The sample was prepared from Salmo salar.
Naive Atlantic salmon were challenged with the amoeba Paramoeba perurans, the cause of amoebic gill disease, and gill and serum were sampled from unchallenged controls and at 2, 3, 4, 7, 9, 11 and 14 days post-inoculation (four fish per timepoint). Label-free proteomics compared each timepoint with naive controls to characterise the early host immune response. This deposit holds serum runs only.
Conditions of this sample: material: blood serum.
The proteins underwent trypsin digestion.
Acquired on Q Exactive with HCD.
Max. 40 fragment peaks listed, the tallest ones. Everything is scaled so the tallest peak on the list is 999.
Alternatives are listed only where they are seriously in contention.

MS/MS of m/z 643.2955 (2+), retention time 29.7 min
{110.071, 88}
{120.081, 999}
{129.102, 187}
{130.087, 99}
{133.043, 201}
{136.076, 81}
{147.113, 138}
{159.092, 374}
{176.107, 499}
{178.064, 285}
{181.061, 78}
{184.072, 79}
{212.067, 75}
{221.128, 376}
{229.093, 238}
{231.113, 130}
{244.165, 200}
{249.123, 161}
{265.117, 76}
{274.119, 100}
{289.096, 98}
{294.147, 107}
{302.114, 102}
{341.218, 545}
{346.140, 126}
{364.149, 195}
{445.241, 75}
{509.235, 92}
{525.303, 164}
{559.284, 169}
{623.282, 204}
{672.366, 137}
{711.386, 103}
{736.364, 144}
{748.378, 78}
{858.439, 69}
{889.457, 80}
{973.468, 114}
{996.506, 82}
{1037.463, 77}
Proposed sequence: FTDWINSQM(+15.99)K
Estimated confidence: confident
Modifications: oxidation on M9; Monoisotopic mass: 1284.5809 Da; Matched intensity: 58%; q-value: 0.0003; Organism: Salmo salar; Precursor neutral mass: 1284.576 Da; Order not shown by the fragments: F1-T2, S7-Q8
Peak identities: imm F = 120.081; y1-H2O = 129.102; y1-NH3 = 130.087; y1 = 147.113; imm W = 159.092; a2 = 221.128; b2-H2O = 231.113; b2 = 249.123; internal DW-CO = 274.119; y2 = 294.147; internal DW = 302.114; b3-H2O = 346.140; b3 = 364.149; y4-CH4SO = 445.241; y4 = 509.235; y5-CH4SO = 559.284; y5 = 623.282; y6-CH4SO = 672.366; y6 = 736.364; y7-CH4SO = 858.439; y8-CH4SO = 973.468; y8 = 1037.463